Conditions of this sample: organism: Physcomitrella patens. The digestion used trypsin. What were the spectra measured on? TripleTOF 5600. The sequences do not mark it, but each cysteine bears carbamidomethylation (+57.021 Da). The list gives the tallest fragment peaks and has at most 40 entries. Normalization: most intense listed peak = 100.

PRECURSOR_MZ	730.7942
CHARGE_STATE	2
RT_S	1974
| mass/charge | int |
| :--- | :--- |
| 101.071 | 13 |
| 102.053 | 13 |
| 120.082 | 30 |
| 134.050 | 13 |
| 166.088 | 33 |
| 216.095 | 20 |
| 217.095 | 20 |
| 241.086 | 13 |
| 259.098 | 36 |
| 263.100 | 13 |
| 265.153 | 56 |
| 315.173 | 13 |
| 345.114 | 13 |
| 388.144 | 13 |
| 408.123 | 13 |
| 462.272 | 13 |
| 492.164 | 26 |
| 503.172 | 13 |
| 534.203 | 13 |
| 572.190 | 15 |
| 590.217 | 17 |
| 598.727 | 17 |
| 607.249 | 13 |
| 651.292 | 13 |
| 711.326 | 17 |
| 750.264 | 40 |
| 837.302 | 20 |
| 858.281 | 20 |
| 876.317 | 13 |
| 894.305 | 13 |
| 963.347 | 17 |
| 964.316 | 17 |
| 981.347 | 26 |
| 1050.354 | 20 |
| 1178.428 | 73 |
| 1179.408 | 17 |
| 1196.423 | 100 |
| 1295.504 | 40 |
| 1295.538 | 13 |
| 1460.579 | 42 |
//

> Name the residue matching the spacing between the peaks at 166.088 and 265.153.
That is a gap of 99.065, so it matches valine (V) (residue mass 99.068).

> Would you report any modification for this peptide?
Negative.

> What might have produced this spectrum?
EEFDNDSGSSQVF - very strong, 99%

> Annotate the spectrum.
Q immonium	101.071
a1	102.053
F immonium	120.082
y1	166.088
b2-H2O	241.086
int. FD	263.100
y2	265.153
b3-H2O	388.144
b4-H2O	503.172
y7	711.326
b6	750.264
b7	837.302
b8-H2O	876.317
b8	894.305
b9-H2O	963.347
b9-NH3	964.316
b9	981.347
b10-H2O	1050.354
b11-H2O	1178.428
b11-NH3	1179.408
b11	1196.423
b12	1295.504
p	1460.579

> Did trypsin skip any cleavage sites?
Count: 0.

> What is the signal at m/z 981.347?
That peak, m/z 981.347, is b9: the first 9 residues (EEFDNDSGS), charge 1+.